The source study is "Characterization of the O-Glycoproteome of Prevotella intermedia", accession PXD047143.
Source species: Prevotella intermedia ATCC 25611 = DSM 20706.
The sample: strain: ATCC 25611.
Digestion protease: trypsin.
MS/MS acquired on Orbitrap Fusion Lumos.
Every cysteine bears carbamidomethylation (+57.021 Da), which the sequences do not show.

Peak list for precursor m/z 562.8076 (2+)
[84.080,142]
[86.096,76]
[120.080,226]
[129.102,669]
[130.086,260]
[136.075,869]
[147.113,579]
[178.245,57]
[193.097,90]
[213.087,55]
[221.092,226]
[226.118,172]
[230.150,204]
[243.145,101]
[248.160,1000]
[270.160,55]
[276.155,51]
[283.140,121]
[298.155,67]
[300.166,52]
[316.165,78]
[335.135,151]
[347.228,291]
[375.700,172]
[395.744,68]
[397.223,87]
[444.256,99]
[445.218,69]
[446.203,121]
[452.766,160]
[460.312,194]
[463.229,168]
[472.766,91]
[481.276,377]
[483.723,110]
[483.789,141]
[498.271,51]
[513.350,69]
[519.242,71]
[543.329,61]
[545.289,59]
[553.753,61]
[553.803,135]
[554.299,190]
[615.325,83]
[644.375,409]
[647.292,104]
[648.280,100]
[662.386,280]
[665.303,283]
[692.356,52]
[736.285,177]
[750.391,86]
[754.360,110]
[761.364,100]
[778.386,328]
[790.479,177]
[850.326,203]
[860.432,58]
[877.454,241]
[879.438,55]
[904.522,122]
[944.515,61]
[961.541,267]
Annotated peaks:
y1	147.11
y2	248.16
y3	347.23
y4	460.31
y5	662.39
y6	790.48
y6 2+	395.74
y7	904.52
y7 2+	452.77
y8	961.54
y8 2+	481.28
b2	221.09
b3	335.14
b4	463.23
b5	665.30
b6	778.39
b7	877.45
y1-H2O	129.10
y1-NH3	130.09
y2-H2O	230.15
y5-H2O	644.38
y7-NH3 2+	444.26
y8-NH3	944.52
y8-NH3 2+	472.77
b4-H2O	445.22
b4-NH3	446.20
b5-H2O	647.29
b5-NH3	648.28
b6-NH3	761.36
b7-NH3	860.43
a2	193.10
a6	750.39
prec-H2O 2+	553.80
prec-NH3 2+	554.30
NK internal	243.15
GNK internal	300.17
W[Oxidation]I internal	316.17
KW[Oxidation]IV internal	543.33
K-NH3 immonium	84.08
L/I immonium	86.10
Y immonium	136.08
Candidates, best first: {"YGNKW[Oxidation]IVTK": "probable, 90%"}
Chemical formula: C53H81N13O14 | Calculated monoisotopic mass: 1123.6026 Da | Precursor error: -1.7 ppm | Cleavages seen: 8 of 8